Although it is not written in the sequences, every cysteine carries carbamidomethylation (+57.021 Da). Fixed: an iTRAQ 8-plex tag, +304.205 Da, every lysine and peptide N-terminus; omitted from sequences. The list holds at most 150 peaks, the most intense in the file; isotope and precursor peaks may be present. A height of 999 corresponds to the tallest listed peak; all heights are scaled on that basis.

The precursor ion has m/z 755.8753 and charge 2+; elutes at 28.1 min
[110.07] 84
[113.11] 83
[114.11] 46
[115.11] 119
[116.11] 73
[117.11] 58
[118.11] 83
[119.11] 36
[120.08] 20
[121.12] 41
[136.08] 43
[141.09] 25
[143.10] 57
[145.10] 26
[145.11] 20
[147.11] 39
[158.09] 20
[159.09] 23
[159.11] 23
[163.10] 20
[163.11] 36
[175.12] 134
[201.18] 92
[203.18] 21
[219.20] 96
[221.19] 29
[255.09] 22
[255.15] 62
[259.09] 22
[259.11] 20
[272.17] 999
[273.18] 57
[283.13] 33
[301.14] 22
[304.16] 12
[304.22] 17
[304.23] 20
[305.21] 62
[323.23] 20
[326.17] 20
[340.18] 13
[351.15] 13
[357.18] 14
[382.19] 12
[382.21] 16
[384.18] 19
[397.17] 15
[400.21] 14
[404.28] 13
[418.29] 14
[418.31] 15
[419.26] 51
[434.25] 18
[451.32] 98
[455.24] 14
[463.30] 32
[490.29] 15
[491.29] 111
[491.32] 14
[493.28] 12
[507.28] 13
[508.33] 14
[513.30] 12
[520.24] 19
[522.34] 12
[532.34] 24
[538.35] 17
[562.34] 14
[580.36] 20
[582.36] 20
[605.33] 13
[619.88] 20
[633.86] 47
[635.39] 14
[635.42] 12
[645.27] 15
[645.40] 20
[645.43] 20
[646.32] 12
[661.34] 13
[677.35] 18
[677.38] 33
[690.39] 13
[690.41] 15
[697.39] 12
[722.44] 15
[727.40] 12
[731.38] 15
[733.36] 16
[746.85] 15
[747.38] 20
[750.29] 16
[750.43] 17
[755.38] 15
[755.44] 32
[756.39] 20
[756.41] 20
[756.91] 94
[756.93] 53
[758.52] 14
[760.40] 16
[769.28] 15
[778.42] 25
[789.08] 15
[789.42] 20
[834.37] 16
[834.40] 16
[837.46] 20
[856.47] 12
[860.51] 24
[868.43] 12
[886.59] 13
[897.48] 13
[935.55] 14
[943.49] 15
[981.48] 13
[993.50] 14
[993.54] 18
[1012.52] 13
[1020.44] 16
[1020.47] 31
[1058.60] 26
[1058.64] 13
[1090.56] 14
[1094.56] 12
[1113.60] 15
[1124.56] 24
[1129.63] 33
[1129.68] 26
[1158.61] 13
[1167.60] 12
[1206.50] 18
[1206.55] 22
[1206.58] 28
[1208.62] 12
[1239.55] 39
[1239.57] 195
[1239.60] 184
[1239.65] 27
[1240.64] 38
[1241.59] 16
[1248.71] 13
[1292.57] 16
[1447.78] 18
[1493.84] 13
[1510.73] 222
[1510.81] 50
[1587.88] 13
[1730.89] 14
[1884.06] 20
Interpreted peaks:
  113.11 reporter ion
  114.11 reporter ion
  115.11 reporter ion
  116.11 reporter ion
  117.11 reporter ion
  118.11 reporter ion
  119.11 reporter ion
  121.12 reporter ion
  158.09 y1-NH3+
  159.09 immonium W
  175.12 y1+
  255.15 y2-NH3+
  272.17 y2+
  463.30 a1+
  491.29 b1+
  677.38 b2+
  750.43 a3+
  760.40 b3-H2O+
  778.42 b3+
  834.37 y8+
  993.50 b6+
  1020.47 y9+
  1124.56 b7+
  1239.57 b8+
  1510.73 parent+
Top hit: WWTSGAMDPR (0.99)
Precursor error: +1.3 ppm | Share of listed intensity explained: 45% | Source protein: Acyl-CoA dehydrogenase IBR3 (Ahy_Scaffold6g108257, A0A444WQ05) | Location: 593-602 | Protein's organism: Arachis hypogaea | Neutral mass: 1509.736 Da

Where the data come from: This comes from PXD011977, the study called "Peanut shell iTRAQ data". The sample under study is from Arachis hypogaea. The sample: run type: fraction series; material: shell; extract: high-pH reversed-phase peptide fraction; itraq channels: mixed treatment conditions. The digestion used trypsin. Acquisition was done on TripleTOF 5600.